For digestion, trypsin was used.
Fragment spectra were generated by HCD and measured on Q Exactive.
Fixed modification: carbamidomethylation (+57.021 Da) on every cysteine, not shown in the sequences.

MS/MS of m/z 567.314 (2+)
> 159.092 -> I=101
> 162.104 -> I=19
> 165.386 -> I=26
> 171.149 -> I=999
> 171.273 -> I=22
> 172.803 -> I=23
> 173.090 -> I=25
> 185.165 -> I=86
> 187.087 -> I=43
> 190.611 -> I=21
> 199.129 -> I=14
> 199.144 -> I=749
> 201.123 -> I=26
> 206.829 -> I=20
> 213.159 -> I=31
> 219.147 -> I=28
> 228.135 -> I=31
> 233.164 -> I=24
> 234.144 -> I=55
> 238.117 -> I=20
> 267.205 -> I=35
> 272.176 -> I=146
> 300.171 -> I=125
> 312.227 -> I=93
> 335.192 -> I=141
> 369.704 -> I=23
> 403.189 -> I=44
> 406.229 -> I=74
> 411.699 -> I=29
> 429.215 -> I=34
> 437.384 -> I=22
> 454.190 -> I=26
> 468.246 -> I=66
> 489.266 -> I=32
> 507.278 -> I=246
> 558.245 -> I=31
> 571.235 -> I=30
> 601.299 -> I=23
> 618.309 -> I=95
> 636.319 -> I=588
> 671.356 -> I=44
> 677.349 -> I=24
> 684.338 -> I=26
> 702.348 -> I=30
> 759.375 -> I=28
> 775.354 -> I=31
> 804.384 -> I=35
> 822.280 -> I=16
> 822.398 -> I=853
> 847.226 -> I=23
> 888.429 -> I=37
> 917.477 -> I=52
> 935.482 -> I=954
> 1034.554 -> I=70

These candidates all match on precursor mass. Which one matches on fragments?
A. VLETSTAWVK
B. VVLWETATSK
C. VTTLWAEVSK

Choice B, VVLWETATSK.

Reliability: near certain, 99%
Peak assignments: {"y2 +SK": 234.14, "y3 +T": 335.19, "y4 +A": 406.23, "y5 +T": 507.28, "y6 +E": 636.32, "y7 +W": 822.40, "y7^2+": 411.70, "y8 +L": 935.48, "y8^2+": 468.25, "y9 +V": 1034.55, "b2 +VV": 199.14, "b3 +L": 312.23, "y5-18": 489.27, "y6-18": 618.31, "y7-18": 804.38, "y7-17^2+": 403.19, "y8-18": 917.48, "a2": 171.15, "int. TA": 173.09, "int. VL-28": 185.17, "int. VL": 213.16, "int. LW-28": 272.18, "int. LW": 300.17, "int. LWE": 429.22, "immonium W": 159.09}